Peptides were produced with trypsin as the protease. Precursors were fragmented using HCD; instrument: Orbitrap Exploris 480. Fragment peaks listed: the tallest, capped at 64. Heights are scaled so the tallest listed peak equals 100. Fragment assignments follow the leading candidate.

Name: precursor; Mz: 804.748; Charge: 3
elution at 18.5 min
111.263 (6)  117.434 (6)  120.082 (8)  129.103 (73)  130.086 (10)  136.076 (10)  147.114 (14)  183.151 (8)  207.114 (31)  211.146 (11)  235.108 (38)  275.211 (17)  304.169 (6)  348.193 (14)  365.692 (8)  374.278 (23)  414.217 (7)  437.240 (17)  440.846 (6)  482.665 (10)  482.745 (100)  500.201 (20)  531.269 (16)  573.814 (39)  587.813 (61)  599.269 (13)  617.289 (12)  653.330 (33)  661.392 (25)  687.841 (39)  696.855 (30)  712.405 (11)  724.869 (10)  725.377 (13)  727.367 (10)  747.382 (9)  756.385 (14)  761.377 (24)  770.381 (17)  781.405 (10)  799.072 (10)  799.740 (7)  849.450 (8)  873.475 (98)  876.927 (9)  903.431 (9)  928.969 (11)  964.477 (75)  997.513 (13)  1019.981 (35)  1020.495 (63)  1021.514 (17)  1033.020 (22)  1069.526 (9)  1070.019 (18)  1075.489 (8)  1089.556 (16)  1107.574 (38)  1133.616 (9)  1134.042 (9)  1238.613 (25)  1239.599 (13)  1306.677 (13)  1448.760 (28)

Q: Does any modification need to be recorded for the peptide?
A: No modifications to list.

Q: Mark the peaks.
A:
ion	m/z
b8^2	482.745
y8	873.475
b8	964.477
y1-18	129.103
b10^2	587.813
b12-18^2	687.841
b2	235.108
y10	1107.574
b18^2	1019.981
b11^2	653.330
a2	207.114
b12^2	696.855
y13	1448.760
y6	661.392
y11	1238.613
b13-18^2	761.377
y3	374.278
y18^2	1033.020
int(PDTAD)	500.201
b19^2 iso1	1070.019
y2	275.211
b13^2	770.381
y8^2	437.240
y19^2	1089.556
b9^2	531.269
b3	348.193
y1	147.114
y17^2	997.513
y13^2 iso1	725.377
int(PDTADV)	599.269
int(PL)	211.146
b6	712.405
y16^2	928.969
p-17^3	799.072
y1-17	130.086
imm Y	136.076
y13^2	724.869
b19^2	1069.526
imm F	120.082
int(PL-28)	183.151
b7	849.450

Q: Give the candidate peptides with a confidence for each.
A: AYIAHRHDPLMSFPDTADVKK
Assignment confidence: near certain, 99%

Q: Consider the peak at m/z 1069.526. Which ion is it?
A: Assignment for m/z 1069.526: b19^2, i.e. the first 19 residues (AYIAHRHDPLMSFPDTADV), charge 2+.

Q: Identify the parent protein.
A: Thiosulfate reductase (C3Y92_16355, A0A4P6HN92, Solidesulfovibrio carbinolicus), residues 390 to 410.